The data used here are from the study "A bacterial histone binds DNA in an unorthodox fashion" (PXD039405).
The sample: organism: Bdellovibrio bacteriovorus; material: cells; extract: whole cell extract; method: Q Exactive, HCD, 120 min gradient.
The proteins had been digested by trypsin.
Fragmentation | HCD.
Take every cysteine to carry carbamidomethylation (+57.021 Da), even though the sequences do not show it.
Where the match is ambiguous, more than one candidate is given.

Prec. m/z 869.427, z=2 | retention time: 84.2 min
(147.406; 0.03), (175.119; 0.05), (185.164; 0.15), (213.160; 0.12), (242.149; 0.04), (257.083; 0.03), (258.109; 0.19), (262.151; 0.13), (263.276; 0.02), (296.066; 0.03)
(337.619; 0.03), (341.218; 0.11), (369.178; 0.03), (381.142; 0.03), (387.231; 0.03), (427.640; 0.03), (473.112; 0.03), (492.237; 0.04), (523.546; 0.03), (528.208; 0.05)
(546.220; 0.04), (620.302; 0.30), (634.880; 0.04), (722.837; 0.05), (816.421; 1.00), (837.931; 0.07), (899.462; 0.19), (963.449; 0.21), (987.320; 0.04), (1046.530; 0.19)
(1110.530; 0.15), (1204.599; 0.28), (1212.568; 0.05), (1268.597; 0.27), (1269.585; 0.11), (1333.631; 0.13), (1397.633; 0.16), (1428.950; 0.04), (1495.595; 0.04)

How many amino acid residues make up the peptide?
16 residues in total.

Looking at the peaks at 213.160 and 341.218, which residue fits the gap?
Gap 128.058: glutamine (Q), residue mass 128.059.

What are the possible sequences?
VLQEGTFM[Oxidation]PVGATESR
Estimated confidence: 99%

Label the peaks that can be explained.
175.119 [y1]; 185.164 [a2]; 213.160 [b2]; 242.149 [internal LQ]; 258.109 [internal QE]; 262.151 [y2]; 341.218 [b3]; 492.237 [y4]; 620.302 [y6]; 816.421 [y8]; 899.462 [y9-CH4SO]; 963.449 [y9]; 1046.530 [y10-CH4SO]; 1110.530 [y10]; 1204.599 [y12-CH4SO]; 1268.597 [y12]; 1333.631 [y13-CH4SO]; 1397.633 [y13]

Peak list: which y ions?
y1, y2, y4, y6, y8, y9, y10, y12 and y13.

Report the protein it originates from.
Nitrogen fixation protein NifA (AZI86_05865, A0A150WQ67, Bdellovibrio bacteriovorus), residues 316 to 331; number of other genes with the same peptide: 1.

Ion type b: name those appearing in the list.
b2 and b3.